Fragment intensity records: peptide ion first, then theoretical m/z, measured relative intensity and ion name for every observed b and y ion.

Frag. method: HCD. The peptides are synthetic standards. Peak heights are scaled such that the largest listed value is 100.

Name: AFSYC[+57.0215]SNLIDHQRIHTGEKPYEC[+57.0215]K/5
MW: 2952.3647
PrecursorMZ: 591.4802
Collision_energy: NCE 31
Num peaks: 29
147.113 21 y1
219.113 54 b2
306.145 12 b3
307.143 50 y2
348.655 19 y5++
436.186 9 y3
549.275 9 y13+++
556.258 13 y9++
594.962 28 y14+++
599.249 7 y4
624.788 4 y10++
633.304 38 y15+++
670.999 28 y16+++
681.330 9 y11++
696.302 49 y5
708.693 22 y17+++
746.708 19 y18+++
759.380 6 y12++
775.718 76 y19+++
823.409 54 y13++
824.397 26 y6
829.062 100 y20+++
883.416 15 y21+++
891.939 21 y14++
949.452 25 y15++
1005.994 18 y16++
1010.461 13 y8
1111.509 7 y9
1163.074 6 y19++

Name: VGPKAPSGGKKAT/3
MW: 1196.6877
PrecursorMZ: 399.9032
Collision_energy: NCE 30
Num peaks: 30
120.066 30 y1
157.097 34 b2
191.103 6 y2
227.145 2 b5++
252.661 8 y5++
254.150 2 b3
275.671 11 b6++
281.171 17 y6++
319.198 21 y3
324.687 2 y7++
373.214 25 y8++
382.245 14 b4
408.732 17 y9++
440.256 3 b10++
447.293 5 y4
453.282 53 b5
472.780 27 y10++
504.314 20 y5
521.306 43 y11++
539.822 17 b12++
549.817 100 y12++
561.336 30 y6
637.367 3 b7
648.367 23 y7
694.388 2 b8
745.420 71 y8
751.410 2 b9
816.457 30 y9
879.505 3 b10
944.552 4 y10

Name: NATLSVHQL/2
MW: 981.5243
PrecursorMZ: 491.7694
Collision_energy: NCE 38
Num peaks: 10
132.102 6 y1
186.087 43 b2
260.160 18 y2
287.135 11 b3
397.219 100 y3
496.288 10 y4
583.320 39 y5
696.404 14 y6
797.452 11 y7
868.489 1 y8

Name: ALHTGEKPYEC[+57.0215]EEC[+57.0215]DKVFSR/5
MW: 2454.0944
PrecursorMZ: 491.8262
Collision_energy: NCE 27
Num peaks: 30
175.119 11 y1
185.128 6 b2
262.151 14 y2
318.695 11 y5++
322.187 20 b3
376.208 13 y6++
409.219 51 y3
417.727 3 b8++
423.235 8 b4
443.857 13 y10+++
456.224 100 y7++
499.259 25 b9++
508.288 29 y4
520.745 73 y8++
563.780 69 b10++
573.576 4 y13+++
585.266 54 y9++
609.299 14 b6
616.275 7 y14+++
636.383 10 y5
643.795 42 b11++
665.282 45 y10++
678.296 7 y16+++
708.317 19 b12++
711.979 19 y17+++
729.803 4 y11++
737.394 7 b7
751.410 10 y6
910.367 6 b15++
911.440 4 y7

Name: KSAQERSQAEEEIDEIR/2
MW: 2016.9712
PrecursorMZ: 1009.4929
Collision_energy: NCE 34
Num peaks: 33
175.119 71 y1
216.134 2 b2
288.203 100 y2
415.230 5 b4
417.246 95 y3
532.273 12 y4
544.273 5 b5
622.797 5 b11++
645.357 24 y5
687.318 15 b12++
700.374 12 b6
737.860 20 y12++
743.860 5 b13++
774.399 20 y6
787.406 5 b7
801.374 15 b14++
802.382 5 y13++
865.895 7 b15++
866.411 12 y14++
901.929 5 y15++
903.442 15 y7
915.464 7 b8
922.437 2 b16++
945.445 10 y16++
986.501 5 b9
1032.484 5 y8
1103.521 12 y9
1115.544 12 b10
1231.580 5 y10
1244.587 5 b11
1318.612 12 y11
1373.629 7 b12
1601.740 2 b14

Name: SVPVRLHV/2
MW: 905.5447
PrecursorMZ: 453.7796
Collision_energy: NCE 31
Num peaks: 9
118.086 2 y1
187.108 11 b2
255.145 5 y2
360.729 100 y6++
368.229 1 y3
410.264 1 y7++
524.330 7 y4
623.399 10 y5
720.452 95 y6

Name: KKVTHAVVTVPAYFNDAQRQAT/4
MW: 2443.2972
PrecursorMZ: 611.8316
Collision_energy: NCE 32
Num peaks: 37
120.066 32 y1
129.102 11 b2++
191.103 9 y2
257.197 1 b2
297.690 2 b5++
319.161 2 y3
333.208 7 b6++
356.266 1 b3
382.742 18 b7++
387.577 3 b11+++
411.256 1 b12+++
432.277 16 b8++
452.218 3 y8++
465.610 1 b13+++
475.262 20 y4
482.801 36 b9++
525.752 2 y9++
532.335 100 b10++
580.861 20 b11++
590.989 2 b16+++
594.372 5 b5
603.321 27 y5
616.380 88 b12++
665.409 4 b6
674.358 30 y6
697.911 45 b13++
764.478 6 b7
771.446 4 b14++
789.385 23 y7
791.386 2 y14++
863.546 5 b8
885.981 1 b16++
903.428 28 y8
964.594 5 b9
1050.496 7 y9
1063.662 18 b10
1231.752 4 b12

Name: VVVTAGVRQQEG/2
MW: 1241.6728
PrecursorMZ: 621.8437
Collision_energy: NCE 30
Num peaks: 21
199.144 100 b2
205.082 34 y2
298.213 20 b3
333.140 25 y3
399.260 8 b4
422.717 4 y8++
470.297 24 b5
473.241 7 y9++
522.775 5 y10++
527.319 68 b6
584.328 3 b11++
617.300 20 y5
716.369 12 y6
773.390 70 y7
782.488 5 b8
844.427 75 y8
910.547 30 b9
945.475 87 y9
1038.605 32 b10
1044.543 70 y10
1143.612 3 y11

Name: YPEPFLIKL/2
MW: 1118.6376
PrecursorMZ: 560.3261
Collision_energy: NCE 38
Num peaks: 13
132.102 10 y1
260.197 100 y2
261.123 42 b2
365.747 22 y6++
373.281 21 y3
390.166 22 b3
478.794 7 y8++
486.365 15 y4
633.433 9 y5
730.486 66 y6
747.371 14 b6
859.529 8 y7
956.582 11 y8

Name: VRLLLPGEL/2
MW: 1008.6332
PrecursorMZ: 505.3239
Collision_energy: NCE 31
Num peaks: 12
132.102 20 y1
256.177 3 b2
261.145 2 y2
318.166 3 y3
346.745 2 b6++
369.261 1 b3
415.219 33 y4
482.345 18 b4
528.303 3 y5
595.429 100 b5
749.503 33 b7
878.546 48 b8

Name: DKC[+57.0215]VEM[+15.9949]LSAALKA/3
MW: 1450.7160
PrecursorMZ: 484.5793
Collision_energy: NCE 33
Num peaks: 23
218.150 100 y2
237.158 3 y5++
244.129 21 b2
280.674 6 y6++
316.639 16 b5++
331.234 37 y3
337.216 1 y7++
390.157 46 b6++
402.271 51 y4
404.160 21 b3
410.733 4 y8++
446.699 2 b7++
473.308 76 y5
490.215 12 b8++
503.228 30 b4
560.340 79 y6
632.271 37 b5
673.424 20 y7
779.306 31 b6
820.460 4 y8
892.390 5 b7
949.502 1 y9
1121.497 2 b10

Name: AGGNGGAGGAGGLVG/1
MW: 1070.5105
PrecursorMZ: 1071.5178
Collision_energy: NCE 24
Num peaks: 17
300.130 2 b4
485.210 4 b7
530.293 6 y7
542.232 4 b8
587.315 27 y8
599.253 6 b9
658.352 8 y9
670.290 23 b10
715.373 9 y10
727.312 10 b11
772.395 16 y11
784.333 14 b12
886.438 4 y12
897.417 64 b13
943.459 11 y13
996.486 100 b14
1000.481 3 y14

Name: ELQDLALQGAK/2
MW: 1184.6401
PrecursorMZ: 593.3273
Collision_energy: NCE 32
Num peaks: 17
147.113 10 y1
218.150 4 y2
243.134 14 b2
275.171 38 y3
350.721 1 y7++
371.193 6 b3
403.230 32 y4
472.264 6 y9++
486.219 5 b4
516.314 56 y5
528.806 2 y10++
587.351 100 y6
599.304 2 b5
670.341 3 b6
700.435 41 y7
815.462 92 y8
943.521 42 y9